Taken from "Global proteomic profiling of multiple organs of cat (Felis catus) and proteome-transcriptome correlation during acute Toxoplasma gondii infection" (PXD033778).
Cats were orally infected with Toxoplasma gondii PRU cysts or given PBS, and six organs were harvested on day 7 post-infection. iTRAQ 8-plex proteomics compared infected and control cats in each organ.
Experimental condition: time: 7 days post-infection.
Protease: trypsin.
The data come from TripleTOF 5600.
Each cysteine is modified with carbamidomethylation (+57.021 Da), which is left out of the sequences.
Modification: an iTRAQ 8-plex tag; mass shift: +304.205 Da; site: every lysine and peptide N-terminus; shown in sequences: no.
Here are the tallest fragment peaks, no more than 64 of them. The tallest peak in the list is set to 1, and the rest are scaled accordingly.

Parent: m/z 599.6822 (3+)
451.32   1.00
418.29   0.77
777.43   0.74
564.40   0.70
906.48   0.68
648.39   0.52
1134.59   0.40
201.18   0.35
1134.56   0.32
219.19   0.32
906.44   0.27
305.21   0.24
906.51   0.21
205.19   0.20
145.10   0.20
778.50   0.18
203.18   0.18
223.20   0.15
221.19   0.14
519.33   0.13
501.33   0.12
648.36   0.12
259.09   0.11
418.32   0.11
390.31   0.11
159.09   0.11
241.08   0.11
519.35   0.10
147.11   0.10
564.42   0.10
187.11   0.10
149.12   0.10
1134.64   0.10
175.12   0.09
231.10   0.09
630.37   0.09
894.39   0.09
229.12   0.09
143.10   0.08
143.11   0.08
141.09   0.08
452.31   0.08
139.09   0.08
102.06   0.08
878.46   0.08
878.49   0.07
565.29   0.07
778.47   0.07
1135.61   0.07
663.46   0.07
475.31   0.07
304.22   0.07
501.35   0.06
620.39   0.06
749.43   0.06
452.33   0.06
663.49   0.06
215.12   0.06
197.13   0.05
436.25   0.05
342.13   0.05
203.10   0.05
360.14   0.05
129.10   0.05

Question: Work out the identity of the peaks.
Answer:
immonium E	102.06
TE-CO internal	203.10
ID internal	229.12
TE internal	231.10
EE-H2O internal	241.08
EE internal	259.09
tag ion	305.21
TEE internal	360.14
a1	390.31
b1	418.29
y1	451.32
b2-H2O	501.33
b2	519.35
y2	564.40
a3	620.39
b3-H2O	630.37
b3	648.39
b4	777.43
y4	778.50
b5	906.48
b7	1134.59

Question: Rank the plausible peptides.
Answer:
#1 ITEEEIDVLK | very strong

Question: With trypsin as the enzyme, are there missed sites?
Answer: None were missed.

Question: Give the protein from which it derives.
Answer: Retinoic acid induced 14 (RAI14, A0ABI7Y6W0), residues 533 to 542.